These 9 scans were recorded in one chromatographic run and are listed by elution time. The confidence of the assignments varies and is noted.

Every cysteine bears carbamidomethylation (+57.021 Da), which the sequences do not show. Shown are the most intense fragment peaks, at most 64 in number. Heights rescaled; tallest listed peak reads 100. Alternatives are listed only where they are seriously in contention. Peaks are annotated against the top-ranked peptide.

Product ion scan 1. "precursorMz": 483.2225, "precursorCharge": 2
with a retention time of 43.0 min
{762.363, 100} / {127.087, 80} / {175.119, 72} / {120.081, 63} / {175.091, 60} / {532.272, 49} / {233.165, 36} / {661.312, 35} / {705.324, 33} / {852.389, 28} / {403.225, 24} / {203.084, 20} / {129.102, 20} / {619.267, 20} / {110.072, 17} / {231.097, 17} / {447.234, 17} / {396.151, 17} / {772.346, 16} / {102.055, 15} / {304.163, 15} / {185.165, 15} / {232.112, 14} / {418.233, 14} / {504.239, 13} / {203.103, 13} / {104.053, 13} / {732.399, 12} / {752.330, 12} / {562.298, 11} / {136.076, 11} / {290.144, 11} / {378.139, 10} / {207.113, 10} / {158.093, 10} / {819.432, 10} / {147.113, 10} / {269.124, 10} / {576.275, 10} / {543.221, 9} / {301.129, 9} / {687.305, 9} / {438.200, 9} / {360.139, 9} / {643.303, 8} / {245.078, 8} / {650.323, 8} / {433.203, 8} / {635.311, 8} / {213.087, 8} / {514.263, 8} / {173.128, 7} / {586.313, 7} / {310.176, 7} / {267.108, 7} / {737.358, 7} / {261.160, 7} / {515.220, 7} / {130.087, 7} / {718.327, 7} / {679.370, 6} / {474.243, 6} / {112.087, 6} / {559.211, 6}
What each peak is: 175.12 -> y1 +R; 290.14 -> y2 +D; 403.23 -> y3 +I; 532.27 -> y4 +E; 661.31 -> y5 +E; 762.36 -> y6 +T; 203.08 -> b2 +AM; 158.09 -> y1-NH3; 514.26 -> y4-H2O; 643.30 -> y5-H2O; 438.20 -> y7-H2O 2+; 175.09 -> a2; 360.14 -> internal TEE; 102.06 -> E immonium; 104.05 -> M immonium; 112.09 -> R-NH3 immonium
Assignment: AMTEEIDR at M+1 99%
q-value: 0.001
Order not shown by the fragments: A1-M2

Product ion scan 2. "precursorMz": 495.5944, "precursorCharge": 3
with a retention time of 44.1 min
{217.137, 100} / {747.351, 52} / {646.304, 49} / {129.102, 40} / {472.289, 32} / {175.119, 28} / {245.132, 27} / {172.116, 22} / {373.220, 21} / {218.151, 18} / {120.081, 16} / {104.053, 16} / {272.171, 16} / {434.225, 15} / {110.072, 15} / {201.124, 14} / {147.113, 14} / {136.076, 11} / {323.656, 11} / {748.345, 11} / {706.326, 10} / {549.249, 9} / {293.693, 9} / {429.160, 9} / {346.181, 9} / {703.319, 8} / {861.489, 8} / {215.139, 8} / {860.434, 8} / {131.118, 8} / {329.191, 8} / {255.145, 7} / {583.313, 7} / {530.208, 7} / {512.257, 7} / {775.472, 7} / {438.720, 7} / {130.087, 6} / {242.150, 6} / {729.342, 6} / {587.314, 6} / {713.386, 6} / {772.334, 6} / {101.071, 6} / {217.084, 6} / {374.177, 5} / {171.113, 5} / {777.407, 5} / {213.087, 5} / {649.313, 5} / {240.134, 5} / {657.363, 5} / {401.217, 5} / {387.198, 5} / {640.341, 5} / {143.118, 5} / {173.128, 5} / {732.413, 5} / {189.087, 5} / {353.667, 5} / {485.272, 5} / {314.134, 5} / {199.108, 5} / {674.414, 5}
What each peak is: no ion series assigned
Assignment: not identified

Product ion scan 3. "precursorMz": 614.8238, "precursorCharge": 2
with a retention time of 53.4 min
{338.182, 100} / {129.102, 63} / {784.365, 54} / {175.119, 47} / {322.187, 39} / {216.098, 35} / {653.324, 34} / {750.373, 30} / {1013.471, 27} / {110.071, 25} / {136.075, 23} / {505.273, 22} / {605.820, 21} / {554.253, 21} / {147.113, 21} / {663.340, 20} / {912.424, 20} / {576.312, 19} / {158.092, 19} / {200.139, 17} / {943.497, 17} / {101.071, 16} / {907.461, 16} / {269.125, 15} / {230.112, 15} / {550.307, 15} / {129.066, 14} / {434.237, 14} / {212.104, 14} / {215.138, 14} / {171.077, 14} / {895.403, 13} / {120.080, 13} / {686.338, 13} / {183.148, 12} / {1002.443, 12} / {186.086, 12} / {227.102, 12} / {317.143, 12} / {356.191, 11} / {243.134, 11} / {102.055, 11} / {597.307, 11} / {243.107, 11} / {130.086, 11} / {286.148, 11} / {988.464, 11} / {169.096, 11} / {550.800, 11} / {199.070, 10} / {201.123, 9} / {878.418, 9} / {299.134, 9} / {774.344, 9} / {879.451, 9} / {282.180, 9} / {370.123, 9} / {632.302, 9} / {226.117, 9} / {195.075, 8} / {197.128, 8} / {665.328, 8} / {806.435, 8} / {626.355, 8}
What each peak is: 175.12 -> y1 +R; 322.19 -> y2 +F; 806.44 -> y6; 943.50 -> y7 +H; 550.31 -> y8 2+ +R; 286.15 -> b2 +ER; 665.33 -> b5 +HEL; 907.46 -> b7 +IE; 158.09 -> y1-NH3; 269.13 -> b2-NH3; 102.06 -> a1; 605.82 -> precursor-H2O 2+; 110.07 -> H immonium; 120.08 -> F immonium
Assignment: ERHELIEFR 99%
Precursor mass error: -2.4 ppm
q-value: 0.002
Cleavage: one end was not made by the enzyme
Order not shown by the fragments: E4-L5, I6-E7

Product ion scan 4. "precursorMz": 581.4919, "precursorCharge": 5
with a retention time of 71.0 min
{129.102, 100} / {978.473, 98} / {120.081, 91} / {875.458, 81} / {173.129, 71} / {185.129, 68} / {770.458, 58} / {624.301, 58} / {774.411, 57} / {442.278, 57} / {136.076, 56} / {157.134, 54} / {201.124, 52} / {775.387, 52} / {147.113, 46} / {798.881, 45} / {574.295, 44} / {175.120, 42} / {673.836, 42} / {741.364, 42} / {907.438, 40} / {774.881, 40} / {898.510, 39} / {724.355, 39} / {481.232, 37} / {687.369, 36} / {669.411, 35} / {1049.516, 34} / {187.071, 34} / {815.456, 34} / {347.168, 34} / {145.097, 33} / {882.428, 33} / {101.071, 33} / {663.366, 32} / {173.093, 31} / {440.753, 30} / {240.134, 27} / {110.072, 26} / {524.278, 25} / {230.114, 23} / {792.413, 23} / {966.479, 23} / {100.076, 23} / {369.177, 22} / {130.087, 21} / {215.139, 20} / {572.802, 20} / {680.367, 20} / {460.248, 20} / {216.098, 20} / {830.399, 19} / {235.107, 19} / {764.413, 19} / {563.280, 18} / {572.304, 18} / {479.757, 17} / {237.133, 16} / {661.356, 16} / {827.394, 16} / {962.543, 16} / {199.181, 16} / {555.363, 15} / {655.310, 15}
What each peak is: no ion series assigned
Assignment: unassigned

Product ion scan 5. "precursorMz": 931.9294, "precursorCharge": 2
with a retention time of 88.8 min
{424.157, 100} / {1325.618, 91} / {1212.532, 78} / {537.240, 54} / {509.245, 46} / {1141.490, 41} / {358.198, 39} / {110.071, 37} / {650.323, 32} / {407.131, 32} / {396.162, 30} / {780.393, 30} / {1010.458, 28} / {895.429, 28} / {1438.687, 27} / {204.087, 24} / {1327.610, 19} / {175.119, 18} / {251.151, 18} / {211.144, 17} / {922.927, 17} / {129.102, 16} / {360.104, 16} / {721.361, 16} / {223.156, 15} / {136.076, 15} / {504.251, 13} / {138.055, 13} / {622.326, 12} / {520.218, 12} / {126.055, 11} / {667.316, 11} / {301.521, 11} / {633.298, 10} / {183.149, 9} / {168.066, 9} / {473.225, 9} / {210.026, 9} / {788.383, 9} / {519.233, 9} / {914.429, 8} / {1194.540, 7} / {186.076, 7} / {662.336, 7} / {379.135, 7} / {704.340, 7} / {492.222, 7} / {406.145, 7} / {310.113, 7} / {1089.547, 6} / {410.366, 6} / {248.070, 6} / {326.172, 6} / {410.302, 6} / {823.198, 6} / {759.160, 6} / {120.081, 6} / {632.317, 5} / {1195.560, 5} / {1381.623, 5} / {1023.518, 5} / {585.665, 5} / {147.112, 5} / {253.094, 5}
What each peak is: 175.12 -> y1 +R; 504.25 -> y5; 667.32 -> y6 +Y; 780.39 -> y7 +L; 895.43 -> y8 +D; 1010.46 -> y9 +D; 1141.49 -> y10 +M; 1212.53 -> y11 +A; 1325.62 -> y12 +L; 1438.69 -> y13 +I; 788.38 -> y14 2+ +H; 424.16 -> b4; 537.24 -> b5 +I; 650.32 -> b6 +L; 721.36 -> b7 +A; 1195.56 -> b11; 1194.54 -> y11-H2O; 406.15 -> b4-H2O; 407.13 -> b4-NH3; 519.23 -> b5-H2O; 520.22 -> b5-NH3; 632.32 -> b6-H2O; 633.30 -> b6-NH3; 704.34 -> b7-NH3; 396.16 -> a4; 509.25 -> a5; 922.93 -> precursor-NH3 2+; 223.16 -> internal HI-CO; 251.15 -> internal HI; 253.09 -> internal DH; 310.11 -> internal GDH; 110.07 -> H immonium; 136.08 -> Y immonium
Assignment: NGDHILAMDDLYGGTNR at M+1 99%
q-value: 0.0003
Order not shown by the fragments: N1-D3, G13-N16

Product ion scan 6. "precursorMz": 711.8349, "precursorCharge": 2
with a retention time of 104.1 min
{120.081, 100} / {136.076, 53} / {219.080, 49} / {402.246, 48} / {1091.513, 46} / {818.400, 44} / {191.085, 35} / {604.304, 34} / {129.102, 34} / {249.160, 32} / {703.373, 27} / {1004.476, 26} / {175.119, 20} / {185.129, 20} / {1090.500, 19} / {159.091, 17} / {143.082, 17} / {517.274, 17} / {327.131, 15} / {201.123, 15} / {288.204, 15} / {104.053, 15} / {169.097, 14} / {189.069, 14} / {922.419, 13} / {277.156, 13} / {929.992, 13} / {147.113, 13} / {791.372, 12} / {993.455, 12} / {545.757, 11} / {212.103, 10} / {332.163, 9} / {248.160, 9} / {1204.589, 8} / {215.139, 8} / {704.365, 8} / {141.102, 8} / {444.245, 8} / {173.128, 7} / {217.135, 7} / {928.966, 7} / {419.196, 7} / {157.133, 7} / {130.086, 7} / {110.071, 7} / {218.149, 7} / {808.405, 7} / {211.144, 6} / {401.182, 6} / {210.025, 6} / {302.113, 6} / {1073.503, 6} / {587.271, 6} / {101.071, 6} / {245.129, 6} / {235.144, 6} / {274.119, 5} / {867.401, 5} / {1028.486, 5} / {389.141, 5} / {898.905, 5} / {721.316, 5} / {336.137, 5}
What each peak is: 175.12 -> y1 +R; 402.25 -> y4 +GVA; 517.27 -> y5 +N(+0.98); 604.30 -> y6 +S; 703.37 -> y7 +V; 818.40 -> y8 +D; 1004.48 -> y9 +W; 1091.51 -> y10 +S; 1204.59 -> y11 +L; 219.08 -> b2 +SM; 332.16 -> b3 +L; 419.20 -> b4 +S; 1073.50 -> y10-H2O; 401.18 -> b4-H2O; 191.09 -> a2; 173.13 -> internal LS-CO; 201.12 -> internal LS; 217.14 -> internal ML-CO; 245.13 -> internal ML; 274.12 -> internal SW; 302.11 -> internal WD; 104.05 -> M immonium; 159.09 -> W immonium
Assignment: SMLSWDVSN(+0.98)GVAR 99%
Precursor mass error: -4.0 ppm
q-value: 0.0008
Order not shown by the fragments: S1-M2, G10-A12

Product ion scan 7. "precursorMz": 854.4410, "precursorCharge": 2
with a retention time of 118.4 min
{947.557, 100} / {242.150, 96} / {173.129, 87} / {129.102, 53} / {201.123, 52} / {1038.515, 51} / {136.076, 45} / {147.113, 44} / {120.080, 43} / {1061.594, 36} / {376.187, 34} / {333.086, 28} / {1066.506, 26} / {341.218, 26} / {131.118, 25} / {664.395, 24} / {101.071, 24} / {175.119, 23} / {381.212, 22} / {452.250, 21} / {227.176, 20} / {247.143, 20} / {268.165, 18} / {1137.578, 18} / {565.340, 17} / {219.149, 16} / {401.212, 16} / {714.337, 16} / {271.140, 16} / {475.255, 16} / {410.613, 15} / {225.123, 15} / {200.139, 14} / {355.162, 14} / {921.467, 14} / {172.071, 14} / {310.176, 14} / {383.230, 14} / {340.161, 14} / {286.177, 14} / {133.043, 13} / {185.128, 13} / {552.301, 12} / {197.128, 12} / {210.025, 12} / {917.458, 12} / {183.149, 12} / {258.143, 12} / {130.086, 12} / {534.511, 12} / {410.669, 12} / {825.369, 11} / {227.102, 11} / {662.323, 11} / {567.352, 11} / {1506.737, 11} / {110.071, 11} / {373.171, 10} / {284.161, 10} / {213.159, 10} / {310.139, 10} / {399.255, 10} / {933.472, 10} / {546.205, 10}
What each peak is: 147.11 -> y1 +K; 310.18 -> y2 +Y; 381.21 -> y3 +A; 452.25 -> y4 +A; 565.34 -> y5 +L; 664.40 -> y6 +V; 947.56 -> y9 +PSV; 1061.59 -> y10 +N; 201.12 -> b2 +TV; 258.14 -> b3 +G; 373.17 -> b4 +D; 129.10 -> y1-H2O; 130.09 -> y1-NH3; 355.16 -> b4-H2O; 173.13 -> a2; 268.17 -> internal SVV-H2O; 284.16 -> internal PSV; 286.18 -> internal SVV; 333.09 -> internal GDC; 383.23 -> internal PSVV; 567.35 -> internal PSVVLA; 133.04 -> C(cam) immonium; 136.08 -> Y immonium
Assignment: TVGDCLNPSVVLAAYK at M+1 99%
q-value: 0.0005
Order not shown by the fragments: T1-V2, C5-L6, P8-V10

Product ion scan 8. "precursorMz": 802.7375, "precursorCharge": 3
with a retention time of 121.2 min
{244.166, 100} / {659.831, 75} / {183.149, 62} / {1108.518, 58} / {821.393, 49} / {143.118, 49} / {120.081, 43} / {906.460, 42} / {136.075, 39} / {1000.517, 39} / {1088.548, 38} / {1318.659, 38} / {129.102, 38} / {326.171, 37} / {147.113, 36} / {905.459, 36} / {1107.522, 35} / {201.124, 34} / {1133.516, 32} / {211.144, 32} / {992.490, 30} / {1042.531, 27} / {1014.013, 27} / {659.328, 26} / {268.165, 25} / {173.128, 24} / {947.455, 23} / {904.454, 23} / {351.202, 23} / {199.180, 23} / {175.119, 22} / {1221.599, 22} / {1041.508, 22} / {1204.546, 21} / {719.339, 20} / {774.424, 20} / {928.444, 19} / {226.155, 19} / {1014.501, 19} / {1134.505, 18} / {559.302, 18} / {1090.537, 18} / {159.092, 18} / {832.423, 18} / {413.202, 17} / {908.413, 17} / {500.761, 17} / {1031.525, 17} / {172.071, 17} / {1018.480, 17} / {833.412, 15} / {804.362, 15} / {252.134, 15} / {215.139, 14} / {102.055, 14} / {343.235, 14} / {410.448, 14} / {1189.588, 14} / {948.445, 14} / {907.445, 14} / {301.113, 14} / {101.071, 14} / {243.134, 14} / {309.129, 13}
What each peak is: 147.11 -> y1 +K; 244.17 -> y2 +P; 343.24 -> y3 +V; 559.30 -> y5 +SE; 719.34 -> y6 +C; 832.42 -> y7 +L; 947.46 -> y8 +D; 1018.48 -> y9 +A; 1133.52 -> y10 +D; 1204.55 -> y11 +A; 659.33 -> y12 2+ +I; 992.49 -> y19 2+; 309.13 -> b3 +GHN; 821.39 -> b8; 1031.53 -> b10 +PL; 1088.55 -> b11 +G; 129.10 -> y1-H2O; 226.16 -> y2-H2O; 804.36 -> b8-NH3; 1014.50 -> b10-NH3; 268.17 -> internal PLG; 326.17 -> internal LDP; 413.20 -> internal SEVP; 102.06 -> E immonium; 659.83 -> y12 2+ isotope
Assignment: GHNIGNLDPLGIADADLCSEVPK at M+1 90%
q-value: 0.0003
Order not shown by the fragments: G1-N3, G5-D8, P9-L10, S19-E20

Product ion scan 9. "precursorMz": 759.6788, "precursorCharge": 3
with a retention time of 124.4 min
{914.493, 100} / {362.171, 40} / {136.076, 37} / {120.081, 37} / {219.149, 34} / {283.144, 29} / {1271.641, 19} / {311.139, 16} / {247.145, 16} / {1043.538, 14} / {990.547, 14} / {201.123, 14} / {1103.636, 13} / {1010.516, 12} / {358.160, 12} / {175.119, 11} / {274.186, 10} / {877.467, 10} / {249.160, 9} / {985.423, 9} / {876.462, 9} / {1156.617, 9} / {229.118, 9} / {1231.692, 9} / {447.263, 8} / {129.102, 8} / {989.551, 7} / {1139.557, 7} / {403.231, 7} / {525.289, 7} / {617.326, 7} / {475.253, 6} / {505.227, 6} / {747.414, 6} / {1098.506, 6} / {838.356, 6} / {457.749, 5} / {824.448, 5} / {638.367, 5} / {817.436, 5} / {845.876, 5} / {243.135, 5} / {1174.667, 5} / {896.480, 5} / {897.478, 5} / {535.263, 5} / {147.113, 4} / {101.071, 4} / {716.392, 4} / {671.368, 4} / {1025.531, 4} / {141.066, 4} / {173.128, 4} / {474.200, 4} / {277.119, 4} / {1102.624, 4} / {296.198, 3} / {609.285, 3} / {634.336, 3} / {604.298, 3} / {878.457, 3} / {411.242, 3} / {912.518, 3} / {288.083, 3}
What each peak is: 175.12 -> y1 +R; 274.19 -> y2 +V; 411.24 -> y3 +H; 525.29 -> y4 +N; 638.37 -> y5 +L; 824.45 -> y6 +W; 1010.52 -> y8 +GE; 1139.56 -> y9 +E; 845.88 -> y14 2+; 311.14 -> b2 +YF; 474.20 -> b3 +Y; 283.14 -> a2; 288.08 -> internal N(+0.98)GD; 120.08 -> F immonium; 136.08 -> Y immonium
Assignment: YFYIN(+0.98)GDTYEGEWLNHVR 90%
Precursor mass error: -1.3 ppm
Order not shown by the fragments: Y1-F2, N5-Y9, G11-E12

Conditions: The material is from Dreissena rostriformis bugensis. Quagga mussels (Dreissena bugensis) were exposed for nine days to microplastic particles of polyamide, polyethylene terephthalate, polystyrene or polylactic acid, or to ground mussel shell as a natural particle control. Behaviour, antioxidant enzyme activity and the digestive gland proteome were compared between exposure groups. Sample conditions: material: digestive gland. The sample was digested using trypsin. The instrument used was Q Exactive HF-X.